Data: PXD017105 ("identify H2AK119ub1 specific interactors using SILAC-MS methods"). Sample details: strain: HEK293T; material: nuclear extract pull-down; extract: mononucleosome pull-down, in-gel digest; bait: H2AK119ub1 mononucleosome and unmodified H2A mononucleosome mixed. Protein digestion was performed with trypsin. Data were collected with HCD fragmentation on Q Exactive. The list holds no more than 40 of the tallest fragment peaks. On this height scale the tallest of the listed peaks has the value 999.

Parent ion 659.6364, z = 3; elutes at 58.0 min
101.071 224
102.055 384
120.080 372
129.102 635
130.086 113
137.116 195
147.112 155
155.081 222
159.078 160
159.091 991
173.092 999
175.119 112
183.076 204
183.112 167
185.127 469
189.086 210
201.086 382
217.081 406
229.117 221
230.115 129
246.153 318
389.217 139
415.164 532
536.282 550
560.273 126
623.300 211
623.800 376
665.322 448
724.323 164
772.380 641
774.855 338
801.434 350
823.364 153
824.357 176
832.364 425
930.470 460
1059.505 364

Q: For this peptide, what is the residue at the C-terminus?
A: R, that is, arginine.

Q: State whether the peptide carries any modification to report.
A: Yes: a heavy SILAC label on K11 and a heavy SILAC label on R16.

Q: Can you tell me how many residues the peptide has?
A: Residue count: 16.

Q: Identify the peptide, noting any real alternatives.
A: EALDTSDWEEK(+8)EFGFR(+10) 0.99

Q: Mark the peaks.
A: a1 = 102.055, imm(F) = 120.080, imm(W) = 159.091, a2 = 173.092, b2-H2O = 183.076, y1 = 185.127, TS internal = 189.086, b2 = 201.086, DT internal = 217.081, LD internal = 229.117, y3 = 389.217, y4 = 536.282, y9(2+) = 623.300, y5 = 665.322, y11(2+) = 724.323, y12(2+) = 774.855, y6 = 801.434, b14(2+) = 823.364, y13(2+) = 832.364, y7 = 930.470, y8 = 1059.505